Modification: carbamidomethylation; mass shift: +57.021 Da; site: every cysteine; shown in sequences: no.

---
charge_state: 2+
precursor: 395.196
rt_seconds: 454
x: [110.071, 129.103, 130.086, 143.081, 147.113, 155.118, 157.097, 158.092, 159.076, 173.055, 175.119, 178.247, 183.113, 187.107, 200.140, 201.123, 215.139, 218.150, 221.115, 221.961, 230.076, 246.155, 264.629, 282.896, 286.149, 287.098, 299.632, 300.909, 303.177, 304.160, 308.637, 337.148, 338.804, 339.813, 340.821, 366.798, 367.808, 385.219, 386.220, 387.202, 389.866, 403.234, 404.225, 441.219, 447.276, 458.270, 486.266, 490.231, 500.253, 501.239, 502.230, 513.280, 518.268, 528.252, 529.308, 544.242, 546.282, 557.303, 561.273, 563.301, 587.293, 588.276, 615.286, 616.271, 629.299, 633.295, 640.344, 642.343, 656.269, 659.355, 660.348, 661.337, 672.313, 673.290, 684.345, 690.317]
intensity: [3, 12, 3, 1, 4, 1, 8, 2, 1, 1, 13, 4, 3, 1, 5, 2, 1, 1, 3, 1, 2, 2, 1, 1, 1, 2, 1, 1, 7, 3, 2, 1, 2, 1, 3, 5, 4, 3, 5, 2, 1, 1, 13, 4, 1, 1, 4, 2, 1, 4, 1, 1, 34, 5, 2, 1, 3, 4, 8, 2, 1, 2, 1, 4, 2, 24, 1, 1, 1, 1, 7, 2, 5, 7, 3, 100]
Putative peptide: VGDNTGAR (confident)
PTMs: none
Backbone bonds with an ion: 7 of 7
Order not fixed by the main ion series: none
Peak labels:
175.119	y1 +R
246.155	y2 +A
303.177	y3 +G
404.225	y4 +T
518.268	y5 +N
633.295	y6 +D
690.317	y7 +G
157.097	b2 +VG
544.242	b6
158.092	y1-NH3
286.149	y3-NH3
387.202	y4-NH3
500.253	y5-H2O
501.239	y5-NH3
615.286	y6-H2O
616.271	y6-NH3
308.637	y6-NH3^2
672.313	y7-H2O
673.290	y7-NH3
337.148	y7-NH3^2
129.103	a2
159.076	internal TG
173.055	internal GD
230.076	internal DN
287.098	internal GDN
Likely co-fragmented peptide: IRDTATSHER, charge 3, m/z 395.87; its peaks: y2 304.160, b3 385.219, y3 441.219, b4 486.266, y4 528.252, b5 557.303, y5 629.299

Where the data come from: The analysed material came from Moorella thermoacetica ATCC 39073. Sample details: strain: ATCC 39073. The digesting enzyme was trypsin. Instrument: Orbitrap Fusion Lumos, HCD.